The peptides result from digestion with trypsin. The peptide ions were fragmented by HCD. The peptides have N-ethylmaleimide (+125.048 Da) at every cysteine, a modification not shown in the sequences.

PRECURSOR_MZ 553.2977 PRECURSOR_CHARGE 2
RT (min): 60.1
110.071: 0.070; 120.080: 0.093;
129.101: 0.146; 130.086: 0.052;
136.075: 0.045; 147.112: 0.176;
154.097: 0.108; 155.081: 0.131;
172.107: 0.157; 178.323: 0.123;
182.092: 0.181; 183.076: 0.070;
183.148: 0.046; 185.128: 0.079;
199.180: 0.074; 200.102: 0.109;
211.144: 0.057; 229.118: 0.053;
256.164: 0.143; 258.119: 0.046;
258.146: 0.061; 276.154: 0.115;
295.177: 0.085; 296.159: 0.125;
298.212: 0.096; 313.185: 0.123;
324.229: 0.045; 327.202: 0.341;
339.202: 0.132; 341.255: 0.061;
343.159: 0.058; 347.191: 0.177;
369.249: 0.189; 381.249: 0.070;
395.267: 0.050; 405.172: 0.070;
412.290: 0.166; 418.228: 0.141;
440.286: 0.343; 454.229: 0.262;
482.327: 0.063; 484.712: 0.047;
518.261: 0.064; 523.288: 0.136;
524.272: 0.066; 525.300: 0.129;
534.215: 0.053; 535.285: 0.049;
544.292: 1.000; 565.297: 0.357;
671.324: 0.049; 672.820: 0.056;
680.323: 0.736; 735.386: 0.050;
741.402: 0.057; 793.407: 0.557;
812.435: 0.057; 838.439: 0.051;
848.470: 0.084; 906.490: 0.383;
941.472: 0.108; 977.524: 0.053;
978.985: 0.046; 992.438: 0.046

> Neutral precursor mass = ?
The m/z less the proton mass (1.00728), all multiplied by 2, is 1104.581 Da.

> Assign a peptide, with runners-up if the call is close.
QALLDFAAEK (0.99)

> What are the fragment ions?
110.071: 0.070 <none>; 120.080: 0.093 <imm(F)>;
129.101: 0.146 <y1-H2O>; 130.086: 0.052 <y1-NH3>;
136.075: 0.045 <none>; 147.112: 0.176 <y1>;
154.097: 0.108 <none>; 155.081: 0.131 <none>;
172.107: 0.157 <a2>; 178.323: 0.123 <none>;
182.092: 0.181 <b2-H2O>; 183.076: 0.070 <b2-NH3>;
183.148: 0.046 <none>; 185.128: 0.079 <int(AL)>;
199.180: 0.074 <none>; 200.102: 0.109 <b2>;
211.144: 0.057 <none>; 229.118: 0.053 <int(LD)>;
256.164: 0.143 <none>; 258.119: 0.046 <none>;
258.146: 0.061 <y2-H2O>; 276.154: 0.115 <y2>;
295.177: 0.085 <b3-H2O>; 296.159: 0.125 <b3-NH3>;
298.212: 0.096 <int(ALL)>; 313.185: 0.123 <b3>;
324.229: 0.045 <none>; 327.202: 0.341 <none>;
339.202: 0.132 <none>; 341.255: 0.061 <none>;
343.159: 0.058 <none>; 347.191: 0.177 <y3>;
369.249: 0.189 <none>; 381.249: 0.070 <none>;
395.267: 0.050 <none>; 405.172: 0.070 <none>;
412.290: 0.166 <none>; 418.228: 0.141 <y4>;
440.286: 0.343 <none>; 454.229: 0.262 <none>;
482.327: 0.063 <none>; 484.712: 0.047 <none>;
518.261: 0.064 <none>; 523.288: 0.136 <b5-H2O>;
524.272: 0.066 <b5-NH3>; 525.300: 0.129 <none>;
534.215: 0.053 <none>; 535.285: 0.049 <none>;
544.292: 1.000 <precursor-H2O(2+)>; 565.297: 0.357 <y5>;
671.324: 0.049 <none>; 672.820: 0.056 <none>;
680.323: 0.736 <y6>; 735.386: 0.050 <none>;
741.402: 0.057 <none>; 793.407: 0.557 <y7>;
812.435: 0.057 <b8-H2O>; 838.439: 0.051 <none>;
848.470: 0.084 <none>; 906.490: 0.383 <y8>;
941.472: 0.108 <b9-H2O>; 977.524: 0.053 <y9>;
978.985: 0.046 <none>; 992.438: 0.046 <none>

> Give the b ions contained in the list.
b2 and b3.